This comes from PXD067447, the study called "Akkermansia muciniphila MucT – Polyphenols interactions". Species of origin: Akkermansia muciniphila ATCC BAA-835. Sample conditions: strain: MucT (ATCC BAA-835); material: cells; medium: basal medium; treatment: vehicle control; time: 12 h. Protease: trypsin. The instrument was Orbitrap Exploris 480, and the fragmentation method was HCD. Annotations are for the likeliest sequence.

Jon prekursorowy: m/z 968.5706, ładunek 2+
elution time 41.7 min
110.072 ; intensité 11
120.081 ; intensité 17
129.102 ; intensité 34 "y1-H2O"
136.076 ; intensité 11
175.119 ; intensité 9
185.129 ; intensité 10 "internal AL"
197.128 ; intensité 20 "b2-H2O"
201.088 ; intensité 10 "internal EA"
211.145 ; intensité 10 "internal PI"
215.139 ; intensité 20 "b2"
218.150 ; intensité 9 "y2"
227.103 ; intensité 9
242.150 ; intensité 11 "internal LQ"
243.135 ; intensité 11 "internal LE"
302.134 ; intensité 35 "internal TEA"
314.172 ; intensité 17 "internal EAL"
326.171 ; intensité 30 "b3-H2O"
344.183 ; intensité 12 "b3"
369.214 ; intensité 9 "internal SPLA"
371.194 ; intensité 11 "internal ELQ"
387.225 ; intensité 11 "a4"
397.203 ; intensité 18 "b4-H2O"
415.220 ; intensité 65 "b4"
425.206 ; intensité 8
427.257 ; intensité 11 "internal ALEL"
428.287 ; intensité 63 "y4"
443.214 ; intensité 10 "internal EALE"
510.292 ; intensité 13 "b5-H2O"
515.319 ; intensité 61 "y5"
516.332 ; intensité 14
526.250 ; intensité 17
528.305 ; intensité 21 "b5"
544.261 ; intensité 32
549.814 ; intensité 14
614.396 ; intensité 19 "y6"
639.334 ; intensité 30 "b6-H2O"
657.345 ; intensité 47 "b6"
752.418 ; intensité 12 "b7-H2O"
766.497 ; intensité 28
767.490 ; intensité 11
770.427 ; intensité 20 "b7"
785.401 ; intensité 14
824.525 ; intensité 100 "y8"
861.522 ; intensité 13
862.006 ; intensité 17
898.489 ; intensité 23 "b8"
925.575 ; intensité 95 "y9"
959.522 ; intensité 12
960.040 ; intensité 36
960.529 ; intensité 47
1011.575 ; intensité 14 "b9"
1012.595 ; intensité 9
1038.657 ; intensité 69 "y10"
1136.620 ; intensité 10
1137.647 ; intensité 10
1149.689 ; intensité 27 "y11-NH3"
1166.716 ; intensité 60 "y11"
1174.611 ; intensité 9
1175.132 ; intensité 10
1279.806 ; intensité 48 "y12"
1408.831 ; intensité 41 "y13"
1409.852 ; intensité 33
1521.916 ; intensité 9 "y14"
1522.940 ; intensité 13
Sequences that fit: {"ITEALELQITPIVSPLAK": "high"}
Mods: none
Share of listed intensity explained: 73%
Backbone bonds with an ion: 13 of 17
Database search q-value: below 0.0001
Protein: Acetylglutamate kinase (argB, B2URE3)
Taxon: Akkermansia muciniphila
Order not fixed by the main ion series: I1-T2, P11-I12, P15-L16, A17-K18